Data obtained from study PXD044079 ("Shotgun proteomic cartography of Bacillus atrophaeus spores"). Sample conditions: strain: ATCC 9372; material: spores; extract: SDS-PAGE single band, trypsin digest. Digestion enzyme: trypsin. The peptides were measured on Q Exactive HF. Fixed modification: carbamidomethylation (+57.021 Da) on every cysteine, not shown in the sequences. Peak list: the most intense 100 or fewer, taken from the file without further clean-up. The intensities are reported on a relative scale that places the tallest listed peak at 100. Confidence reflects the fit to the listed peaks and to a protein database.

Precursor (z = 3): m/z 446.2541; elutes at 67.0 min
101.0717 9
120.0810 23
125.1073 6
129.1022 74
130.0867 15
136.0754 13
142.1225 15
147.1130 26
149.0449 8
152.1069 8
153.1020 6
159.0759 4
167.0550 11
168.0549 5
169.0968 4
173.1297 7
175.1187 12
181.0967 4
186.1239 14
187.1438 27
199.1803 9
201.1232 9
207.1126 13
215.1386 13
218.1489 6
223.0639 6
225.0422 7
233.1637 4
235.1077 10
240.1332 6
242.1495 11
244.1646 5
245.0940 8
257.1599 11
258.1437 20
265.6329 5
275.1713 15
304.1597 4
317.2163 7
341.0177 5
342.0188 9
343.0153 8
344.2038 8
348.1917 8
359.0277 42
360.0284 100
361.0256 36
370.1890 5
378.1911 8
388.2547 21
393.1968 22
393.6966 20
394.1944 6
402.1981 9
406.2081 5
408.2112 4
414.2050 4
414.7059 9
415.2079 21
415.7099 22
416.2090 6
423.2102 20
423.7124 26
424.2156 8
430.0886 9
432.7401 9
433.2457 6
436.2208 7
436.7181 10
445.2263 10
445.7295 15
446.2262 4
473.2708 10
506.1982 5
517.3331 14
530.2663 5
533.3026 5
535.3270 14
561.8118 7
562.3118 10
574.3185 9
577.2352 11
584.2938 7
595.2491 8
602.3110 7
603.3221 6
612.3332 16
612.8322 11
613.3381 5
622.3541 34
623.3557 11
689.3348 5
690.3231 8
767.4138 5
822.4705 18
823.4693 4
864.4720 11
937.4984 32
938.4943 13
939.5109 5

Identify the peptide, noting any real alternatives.
LTGKDSLSFLQK
ID confidence: almost certain
Other candidates: none

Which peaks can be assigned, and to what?
101.0717 [imm(Q)], 120.0810 [imm(F)], 129.1022 [y1-H2O], 130.0867 [y1-NH3], 147.1130 [y1], 187.1438 [a2], 215.1386 [b2], 244.1646 [a3], 257.1599 [y2-H2O], 258.1437 [b5++], 275.1713 [y2], 348.1917 [int LSF], 388.2547 [y3], 402.1981 [int TGKD], 533.3026 [y9++], 535.3270 [y4], 561.8118 [y10++], 562.3118 [y10++ M+1], 574.3185 [a6], 602.3110 [b6], 603.3221 [y11-H2O++], 612.3332 [y11++], 612.8322 [y11++ M+1], 613.3381 [y11++ M+2], 622.3541 [y5], 623.3557 [y5 M+1], 822.4705 [y7], 823.4693 [y7 M+1], 937.4984 [y8], 938.4943 [y8 M+1]

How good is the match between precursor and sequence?
Compared with the calculated m/z (446.2539), the error amounts to +0.5 ppm.

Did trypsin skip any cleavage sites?
The chain stayed uncut after K4, which makes 1.